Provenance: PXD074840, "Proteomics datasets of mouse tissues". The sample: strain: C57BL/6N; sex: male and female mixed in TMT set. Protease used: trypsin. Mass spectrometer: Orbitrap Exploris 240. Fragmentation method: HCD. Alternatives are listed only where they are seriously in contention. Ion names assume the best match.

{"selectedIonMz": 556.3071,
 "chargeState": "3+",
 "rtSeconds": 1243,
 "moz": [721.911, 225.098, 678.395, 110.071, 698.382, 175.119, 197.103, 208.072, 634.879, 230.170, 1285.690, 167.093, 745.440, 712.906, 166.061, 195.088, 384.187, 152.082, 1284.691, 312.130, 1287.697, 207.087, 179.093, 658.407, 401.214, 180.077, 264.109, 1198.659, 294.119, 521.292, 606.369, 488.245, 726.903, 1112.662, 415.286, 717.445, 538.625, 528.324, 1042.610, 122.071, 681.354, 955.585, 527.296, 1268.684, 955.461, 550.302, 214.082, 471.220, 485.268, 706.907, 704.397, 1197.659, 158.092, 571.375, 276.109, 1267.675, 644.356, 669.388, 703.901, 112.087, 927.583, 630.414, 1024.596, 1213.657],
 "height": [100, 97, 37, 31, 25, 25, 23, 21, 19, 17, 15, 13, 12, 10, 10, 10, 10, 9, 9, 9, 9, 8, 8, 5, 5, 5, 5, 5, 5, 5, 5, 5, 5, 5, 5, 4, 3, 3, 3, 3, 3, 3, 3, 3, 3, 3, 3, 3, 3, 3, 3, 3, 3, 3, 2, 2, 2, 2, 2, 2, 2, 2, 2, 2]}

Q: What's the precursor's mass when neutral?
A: 1665.899 Da, obtained as 3 × (m/z − 1.00728).

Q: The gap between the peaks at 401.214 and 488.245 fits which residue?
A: The distance between the peaks is 87.031, which fits the residue mass of serine (S), 87.032.

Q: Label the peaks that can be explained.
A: 175.119 (y1), 401.214 (y3), 488.245 (y4), 698.382 (y6), 528.324 (y7²⁺), 1112.662 (y8), 606.369 (y9²⁺), 634.879 (y10²⁺), 678.395 (y11²⁺), 721.911 (y12²⁺), 527.296 (y13³⁺), 225.098 (b2), 312.130 (b3), 485.268 (b8²⁺), 158.092 (y1-NH3), 384.187 (y3-NH3), 471.220 (y4-NH3), 681.354 (y6-NH3), 669.388 (y11-H2O²⁺), 712.906 (y12-H2O²⁺), 207.087 (b2-H2O), 294.119 (b3-H2O), 197.103 (a2), 550.302 (precursor-H2O³⁺), 415.286 (internal-GK[TMT6plex]), 571.375 (internal-GVGK[TMT6plex]), 110.071 (imm. H), 112.087 (imm. R-NH3), 230.170 (tag ion)

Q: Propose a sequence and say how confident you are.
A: SHSSGVGK[TMT6plex]PLSPER
Confidence: 99%